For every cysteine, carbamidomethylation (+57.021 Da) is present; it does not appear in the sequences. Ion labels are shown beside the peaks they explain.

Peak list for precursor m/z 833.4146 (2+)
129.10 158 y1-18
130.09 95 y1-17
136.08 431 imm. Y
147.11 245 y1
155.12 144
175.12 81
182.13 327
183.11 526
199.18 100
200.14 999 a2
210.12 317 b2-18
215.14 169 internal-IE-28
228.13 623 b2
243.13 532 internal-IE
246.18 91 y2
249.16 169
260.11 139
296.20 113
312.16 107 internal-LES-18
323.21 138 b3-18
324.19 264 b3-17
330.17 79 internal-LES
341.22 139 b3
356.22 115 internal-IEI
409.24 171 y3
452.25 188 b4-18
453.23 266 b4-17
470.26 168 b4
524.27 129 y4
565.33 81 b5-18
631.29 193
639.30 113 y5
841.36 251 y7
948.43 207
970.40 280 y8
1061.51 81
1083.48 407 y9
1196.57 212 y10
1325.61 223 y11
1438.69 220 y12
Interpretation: QVIEILESDDDYVK
P(correct): 99%
Mods: none | Chemical formula: C73H116N16O28 | Calculated monoisotopic mass: 1664.8145 Da | Explained intensity: 78% | Bonds covered: 11 of 13

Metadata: Digestion: trypsin. Run on Q Exactive.